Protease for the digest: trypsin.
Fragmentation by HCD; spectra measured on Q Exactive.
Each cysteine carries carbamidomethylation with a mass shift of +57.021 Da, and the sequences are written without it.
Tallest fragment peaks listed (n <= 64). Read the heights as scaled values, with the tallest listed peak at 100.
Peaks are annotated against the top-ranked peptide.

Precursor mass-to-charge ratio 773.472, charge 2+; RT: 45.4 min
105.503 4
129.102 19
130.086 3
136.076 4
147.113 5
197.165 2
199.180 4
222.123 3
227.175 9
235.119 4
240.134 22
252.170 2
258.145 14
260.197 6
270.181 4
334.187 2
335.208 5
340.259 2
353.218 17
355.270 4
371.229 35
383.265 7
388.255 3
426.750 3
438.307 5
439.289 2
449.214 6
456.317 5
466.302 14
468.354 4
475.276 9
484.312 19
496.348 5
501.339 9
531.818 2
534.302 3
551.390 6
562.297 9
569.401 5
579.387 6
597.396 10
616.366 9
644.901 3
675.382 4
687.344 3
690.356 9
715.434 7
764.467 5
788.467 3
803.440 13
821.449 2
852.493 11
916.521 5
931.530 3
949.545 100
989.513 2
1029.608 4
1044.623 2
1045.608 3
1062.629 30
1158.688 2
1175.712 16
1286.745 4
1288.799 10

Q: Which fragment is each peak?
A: 147.113 [y1 +K]; 260.197 [y2 +L]; 388.255 [y3 +Q]; 501.339 [y4 +I]; 616.366 [y5 +D]; 715.434 [y6 +V]; 852.493 [y7 +H]; 426.750 [y7^2]; 949.545 [y8 +P]; 475.276 [y8^2]; 1062.629 [y9 +L]; 531.818 [y9^2]; 1175.712 [y10 +I]; 1288.799 [y11 +L]; 644.901 [y11^2]; 258.145 [b2 +EK]; 371.229 [b3 +L]; 484.312 [b4 +I]; 597.396 [b5 +L]; 1045.608 [b9]; 1158.688 [b10 +I]; 1286.745 [b11 +Q]; 129.102 [y1-18]; 130.086 [y1-17]; 931.530 [y8-18]; 1044.623 [y9-18]; 240.134 [b2-18]; 353.218 [b3-18]; 466.302 [b4-18]; 579.387 [b5-18]; 456.317 [a4]; 569.401 [a5]; 764.467 [parent-18^2]; 199.180 [int(LI-28)]; 227.175 [int(LI)]; 235.119 [int(PH)]; 334.187 [int(PHV)]; 340.259 [int(LIL)]; 355.270 [int(KLI)]; 449.214 [int(PHVD)]; 468.354 [int(KLIL)]; 562.297 [int(PHVDI)]; 690.356 [int(PHVDIQ)]

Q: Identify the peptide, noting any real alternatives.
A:
  EKLILPHVDIQLK (99%)

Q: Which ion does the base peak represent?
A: m/z 949.545 is labelled y8, which refers to the last 8 residues (PHVDIQLK), charge 1+.

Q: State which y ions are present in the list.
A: y1, y2, y3, y4, y5, y6, y7, y8, y9, y10 and y11.

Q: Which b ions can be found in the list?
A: b2, b3, b4, b5, b9, b10 and b11.

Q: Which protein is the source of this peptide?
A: Isocitrate dehydrogenase [NADP], mitochondrial (IDH2, P48735), residues 68 to 80.